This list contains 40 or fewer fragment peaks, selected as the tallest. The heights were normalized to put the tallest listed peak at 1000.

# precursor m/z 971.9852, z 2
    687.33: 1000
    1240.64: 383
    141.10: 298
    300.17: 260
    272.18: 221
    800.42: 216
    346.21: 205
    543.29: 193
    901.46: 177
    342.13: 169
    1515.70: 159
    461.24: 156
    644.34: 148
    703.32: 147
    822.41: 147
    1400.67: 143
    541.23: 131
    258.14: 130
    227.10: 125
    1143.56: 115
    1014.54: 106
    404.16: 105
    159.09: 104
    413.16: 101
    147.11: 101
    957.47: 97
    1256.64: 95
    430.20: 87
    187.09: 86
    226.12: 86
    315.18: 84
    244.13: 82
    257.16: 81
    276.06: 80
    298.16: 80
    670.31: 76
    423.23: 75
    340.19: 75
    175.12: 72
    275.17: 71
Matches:
  LWKDC[Carbamidomethyl]PELTLPEDAQK, 99%
Chemical formula: C86H135N21O28S
Explained intensity: 82%
Bond coverage: 12 of 15
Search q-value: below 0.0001
Protein match: Ribosomal silencing factor RsfS (rsfS, A0ABY6IHI9)
Position in protein: 108-123
Precursor neutral mass: 1941.956 Da
Fragment ions: 687.33 y6 | 1240.64 y11 | 300.17 b2 | 272.18 a2 | 800.42 y7 | 346.21 y3 | 543.29 b4 | 901.46 y8 | 342.13 internal PED | 1515.70 y13 | 461.24 y4 | 703.32 b5 | 822.41 y14 2+ | 1400.67 y12 | 541.23 internal PEDAQ | 258.14 y2-NH3 | 227.10 internal PE | 1014.54 y9 | 404.16 internal KDC[Carbamidomethyl] | 159.09 imm. W | 413.16 internal PEDA | 147.11 y1 | 1256.64 b10 | 315.18 internal WK | 244.13 internal KD | 257.16 y2-H2O | 276.06 internal DC[Carbamidomethyl] | 670.31 y6-NH3 | 340.19 internal PEL | 275.17 y2

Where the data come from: The sample analysed here came from Streptomyces peucetius subsp. caesius. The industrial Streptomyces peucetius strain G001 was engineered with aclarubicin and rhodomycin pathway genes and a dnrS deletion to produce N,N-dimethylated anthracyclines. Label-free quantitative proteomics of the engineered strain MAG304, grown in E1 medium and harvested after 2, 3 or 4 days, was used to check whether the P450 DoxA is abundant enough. The digestion used trypsin. Spectra were recorded on Q Exactive HF using HCD fragmentation.